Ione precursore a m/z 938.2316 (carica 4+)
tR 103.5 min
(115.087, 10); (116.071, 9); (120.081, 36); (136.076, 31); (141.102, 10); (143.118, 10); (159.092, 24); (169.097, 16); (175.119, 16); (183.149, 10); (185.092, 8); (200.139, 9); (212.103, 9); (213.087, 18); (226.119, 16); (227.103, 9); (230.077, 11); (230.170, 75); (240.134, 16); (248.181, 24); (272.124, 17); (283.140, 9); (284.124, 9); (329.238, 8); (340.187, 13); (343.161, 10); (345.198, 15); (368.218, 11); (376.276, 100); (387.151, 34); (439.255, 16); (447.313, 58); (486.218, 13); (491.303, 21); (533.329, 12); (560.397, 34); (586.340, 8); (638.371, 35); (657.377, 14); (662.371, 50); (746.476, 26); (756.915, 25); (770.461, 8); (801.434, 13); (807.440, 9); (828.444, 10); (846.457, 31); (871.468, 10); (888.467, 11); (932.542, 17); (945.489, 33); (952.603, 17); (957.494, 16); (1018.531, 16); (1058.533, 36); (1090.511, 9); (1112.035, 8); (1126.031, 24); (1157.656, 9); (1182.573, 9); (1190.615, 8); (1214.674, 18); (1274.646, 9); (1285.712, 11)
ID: [TMT6plex]-VGFEPSPDPAAAGSQFWGSSFIAGPQGEWLAK[TMT6plex] (90%)
Formula: C169[13C]8H255N39[15N]2O49
Monoisotopic mass: 3748.8931 Da
Precursor mass error: +1.1 ppm
Explained intensity: 49%
Backbone bonds with an ion: 13 of 31
Observed mass: 3748.897 Da
Order not fixed by the main ion series: G2-F3, P5-S6, P7-D8, P9-I22, P25-Q26, G27-E28
What each peak is:
(115.087, 10) [?]; (116.071, 9) [?]; (120.081, 36) [immonium F]; (136.076, 31) [?]; (141.102, 10) [?]; (143.118, 10) [?]; (159.092, 24) [immonium W]; (169.097, 16) [?]; (175.119, 16) [?]; (183.149, 10) [?]; (185.092, 8) [?]; (200.139, 9) [?]; (212.103, 9) [?]; (213.087, 18) [?]; (226.119, 16) [int. AGP]; (227.103, 9) [?]; (230.077, 11) [?]; (230.170, 75) [intact tag]; (240.134, 16) [int. PAA]; (248.181, 24) [?]; (272.124, 17) [?]; (283.140, 9) [int. GPQ]; (284.124, 9) [int. DPA]; (329.238, 8) [b1]; (340.187, 13) [?]; (343.161, 10) [?]; (345.198, 15) [?]; (368.218, 11) [?]; (376.276, 100) [y1]; (387.151, 34) [?]; (439.255, 16) [?]; (447.313, 58) [y2]; (486.218, 13) [?]; (491.303, 21) [?]; (533.329, 12) [b3]; (560.397, 34) [y3]; (586.340, 8) [?]; (638.371, 35) [?]; (657.377, 14) [?]; (662.371, 50) [b4]; (746.476, 26) [y4]; (756.915, 25) [?]; (770.461, 8) [?]; (801.434, 13) [?]; (807.440, 9) [?]; (828.444, 10) [b6-H2O]; (846.457, 31) [b6]; (871.468, 10) [?]; (888.467, 11) [?]; (932.542, 17) [y6]; (945.489, 33) [?]; (952.603, 17) [?]; (957.494, 16) [?]; (1018.531, 16) [?]; (1058.533, 36) [b8]; (1090.511, 9) [?]; (1112.035, 8) [?]; (1126.031, 24) [?]; (1157.656, 9) [y8]; (1182.573, 9) [?]; (1190.615, 8) [?]; (1214.674, 18) [y9]; (1274.646, 9) [?]; (1285.712, 11) [y10]

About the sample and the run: Biological source: Synechococcus elongatus PCC 7942 = FACHB-805. Digest: trypsin. The instrument used was Q Exactive HF.